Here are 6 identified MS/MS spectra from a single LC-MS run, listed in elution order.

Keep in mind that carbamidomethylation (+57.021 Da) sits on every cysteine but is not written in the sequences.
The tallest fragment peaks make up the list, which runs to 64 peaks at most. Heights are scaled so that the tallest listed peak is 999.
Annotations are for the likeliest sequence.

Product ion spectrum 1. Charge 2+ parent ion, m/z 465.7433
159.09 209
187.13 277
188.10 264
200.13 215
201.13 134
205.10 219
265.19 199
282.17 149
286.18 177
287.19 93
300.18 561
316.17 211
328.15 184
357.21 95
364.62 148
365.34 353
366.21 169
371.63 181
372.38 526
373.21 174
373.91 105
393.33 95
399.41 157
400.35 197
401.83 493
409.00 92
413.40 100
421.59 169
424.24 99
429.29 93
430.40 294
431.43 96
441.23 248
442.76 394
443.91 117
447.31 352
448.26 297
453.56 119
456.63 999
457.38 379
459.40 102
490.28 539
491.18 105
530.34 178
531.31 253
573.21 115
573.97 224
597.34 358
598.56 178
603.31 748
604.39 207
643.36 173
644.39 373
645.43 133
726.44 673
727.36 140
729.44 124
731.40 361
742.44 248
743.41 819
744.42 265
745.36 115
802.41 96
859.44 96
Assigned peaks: {"y1": 205.10, "y3": 490.28, "y4": 603.31, "y5": 731.40, "y6": 802.41, "y6^2": 401.83, "y7": 859.44, "y7^2": 430.40, "b3": 200.13, "b4": 328.15, "b5": 441.23, "b6": 597.34, "b7": 726.44, "y1-H2O": 187.13, "y2-H2O": 316.17, "b5-NH3": 424.24, "p-H2O^2": 456.63, "W immonium": 159.09, "y3+i": 491.18, "y4+i": 604.39, "b7+i": 727.36}
Best match: AGAQLREW
Probability correct: 0.99
Molecular formula: C41H63N13O12
Share of listed intensity explained: 42%
Species: Homo sapiens
Neutral mass: 929.472 Da
Order taken from the database: none

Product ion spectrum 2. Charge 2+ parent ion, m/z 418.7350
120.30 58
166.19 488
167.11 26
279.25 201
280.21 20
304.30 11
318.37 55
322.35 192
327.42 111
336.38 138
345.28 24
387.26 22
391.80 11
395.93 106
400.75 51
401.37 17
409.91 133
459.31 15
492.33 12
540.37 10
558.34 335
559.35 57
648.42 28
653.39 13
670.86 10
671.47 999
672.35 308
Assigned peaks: {"y1": 166.19, "y2": 279.25, "y6": 648.42, "b3": 345.28, "b5": 459.31, "b6": 558.34, "b7": 671.47, "b7^2": 336.38, "b6-H2O": 540.37, "b7-H2O^2 or b3-H2O": 327.42, "p-H2O^2": 409.91, "F immonium": 120.30, "b6+i": 559.35, "b7+i": 672.35}
Best match: STRGGVLF
Probability correct: 0.99
Molecular formula: C37H61N11O11
Share of listed intensity explained: 84%
Species: Homo sapiens
Neutral mass: 835.455 Da
Order taken from the database: S1-T2

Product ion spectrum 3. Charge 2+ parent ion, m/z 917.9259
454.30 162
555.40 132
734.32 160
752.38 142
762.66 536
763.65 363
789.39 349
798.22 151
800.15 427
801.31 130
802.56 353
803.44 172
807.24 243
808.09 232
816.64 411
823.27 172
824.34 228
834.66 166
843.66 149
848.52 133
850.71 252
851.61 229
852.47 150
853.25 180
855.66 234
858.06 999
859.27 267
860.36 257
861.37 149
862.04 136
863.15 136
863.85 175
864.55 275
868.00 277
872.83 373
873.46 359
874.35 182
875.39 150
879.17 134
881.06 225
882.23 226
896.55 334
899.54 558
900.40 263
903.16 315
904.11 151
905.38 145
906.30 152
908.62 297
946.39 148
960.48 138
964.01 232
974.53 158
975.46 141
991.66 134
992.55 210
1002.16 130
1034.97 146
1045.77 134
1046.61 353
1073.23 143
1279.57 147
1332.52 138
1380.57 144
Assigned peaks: {"y4": 454.30, "y5": 555.40, "y11": 1332.52, "y14^2": 816.64, "b8": 906.30, "b11": 1279.57, "b12": 1380.57, "p-H2O^2": 908.62}
Best match: TTSVLDCEEDETPKPL at M+1
Probability correct: 0.98
Molecular formula: C76H124N18O32S
Share of listed intensity explained: 11%
Species: Homo sapiens
Neutral mass: 1833.837 Da (M+1 peak)
Order taken from the database: S3-L5, D6-E8, E9-E11, P13-L16

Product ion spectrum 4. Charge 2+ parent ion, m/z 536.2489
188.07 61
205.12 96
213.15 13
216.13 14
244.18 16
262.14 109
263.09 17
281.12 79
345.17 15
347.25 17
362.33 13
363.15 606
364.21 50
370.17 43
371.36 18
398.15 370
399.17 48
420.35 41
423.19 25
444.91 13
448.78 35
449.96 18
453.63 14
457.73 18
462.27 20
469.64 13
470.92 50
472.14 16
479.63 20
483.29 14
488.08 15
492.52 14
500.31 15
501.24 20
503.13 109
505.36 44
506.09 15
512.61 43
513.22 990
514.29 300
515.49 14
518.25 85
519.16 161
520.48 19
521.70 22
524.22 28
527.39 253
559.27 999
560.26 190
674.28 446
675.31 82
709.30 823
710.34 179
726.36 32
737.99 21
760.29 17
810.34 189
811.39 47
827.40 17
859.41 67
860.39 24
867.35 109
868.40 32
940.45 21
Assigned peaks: {"y1": 205.12, "y2": 262.14, "y3": 363.15, "y4": 462.27, "y5": 559.27, "y6": 674.28, "b4": 398.15, "b5": 513.22, "b7": 709.30, "b8": 810.34, "b9": 867.35, "y1-NH3": 188.07, "a4": 370.17, "p-H2O^2": 527.39, "y3+i": 364.21, "b4+i": 399.17, "b5+i": 514.29, "y5+i": 560.26, "y6+i": 675.31, "b7+i": 710.34, "b8+i": 811.39, "b9+i": 868.40}
Best match: GPGWDPVTGW
Probability correct: 0.99
Molecular formula: C51H66N12O14
Share of listed intensity explained: 82%
Species: Homo sapiens
Neutral mass: 1070.483 Da
Order taken from the database: G1-W4

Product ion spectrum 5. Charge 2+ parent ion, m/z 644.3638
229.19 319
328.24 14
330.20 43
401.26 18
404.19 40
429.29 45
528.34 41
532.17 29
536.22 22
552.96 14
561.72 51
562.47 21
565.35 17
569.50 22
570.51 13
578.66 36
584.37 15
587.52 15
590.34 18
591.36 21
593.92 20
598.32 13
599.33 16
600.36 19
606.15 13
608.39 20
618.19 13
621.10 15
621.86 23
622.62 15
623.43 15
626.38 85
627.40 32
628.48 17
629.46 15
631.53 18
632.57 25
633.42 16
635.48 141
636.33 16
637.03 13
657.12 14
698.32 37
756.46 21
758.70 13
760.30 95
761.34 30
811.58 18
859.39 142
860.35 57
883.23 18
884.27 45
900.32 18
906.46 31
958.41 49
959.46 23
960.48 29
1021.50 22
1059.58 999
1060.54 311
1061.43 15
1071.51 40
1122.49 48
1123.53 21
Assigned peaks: {"y2": 229.19, "y5": 569.50, "y6": 698.32, "b3": 330.20, "b8": 960.48, "b9": 1059.58, "p-H2O^2": 635.48, "b9+i": 1060.54}
Best match: VDDFIEKLVPL
Probability correct: 0.99
Molecular formula: C61H98N12O18
Share of listed intensity explained: 55%
Species: Homo sapiens
Neutral mass: 1286.713 Da
Order taken from the database: V1-D3, F4-I5, K7-L8, P10-L11

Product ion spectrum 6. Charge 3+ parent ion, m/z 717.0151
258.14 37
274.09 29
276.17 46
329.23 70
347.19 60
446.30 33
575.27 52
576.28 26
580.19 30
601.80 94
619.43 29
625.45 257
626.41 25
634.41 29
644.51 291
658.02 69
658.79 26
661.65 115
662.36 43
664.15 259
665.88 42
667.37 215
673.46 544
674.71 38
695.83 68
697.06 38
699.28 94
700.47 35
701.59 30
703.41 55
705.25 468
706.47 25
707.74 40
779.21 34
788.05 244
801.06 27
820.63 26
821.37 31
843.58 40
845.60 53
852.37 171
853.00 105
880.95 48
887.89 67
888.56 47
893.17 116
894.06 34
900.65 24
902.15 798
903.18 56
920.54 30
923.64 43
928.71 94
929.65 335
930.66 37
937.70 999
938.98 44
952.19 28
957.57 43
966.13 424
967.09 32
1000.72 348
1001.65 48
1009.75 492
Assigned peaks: {"y3": 276.17, "y4": 347.19, "y5": 446.30, "y6": 575.27, "y7": 703.41, "b2": 274.09, "b7": 821.37, "b11^2": 667.37, "b13^2": 788.05, "b14^2": 852.37, "b15^2": 902.15, "b16^2": 937.70, "b17^2": 966.13, "b18^2": 1009.75, "y3-H2O": 258.14, "y4-H2O": 329.23, "b15-H2O^2": 893.17, "b16-H2O^2": 928.71, "b18-H2O^2": 1000.72, "y6+i": 576.28}
Best match: LCSMEEAINERIQEVAGSL
Probability correct: 0.99
Molecular formula: C88H149N25O33S2
Share of listed intensity explained: 53%
Species: Homo sapiens
Neutral mass: 2148.023 Da
Order taken from the database: L1-C2, S3-A7, I8-R11

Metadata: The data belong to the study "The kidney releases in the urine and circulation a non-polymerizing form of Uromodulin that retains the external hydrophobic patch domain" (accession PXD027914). Taxon: Homo sapiens. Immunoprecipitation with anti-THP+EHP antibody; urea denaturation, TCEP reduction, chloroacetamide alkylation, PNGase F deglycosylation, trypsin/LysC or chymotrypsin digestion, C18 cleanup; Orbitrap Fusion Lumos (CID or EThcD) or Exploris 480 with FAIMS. Sample details: method: Orbitrap Fusion Lumos, chymotrypsin digest, CID. Peptides were generated by digestion with chymotrypsin. Dissociation method: CID. MS2 resolution: low (0.5 m/z tolerance).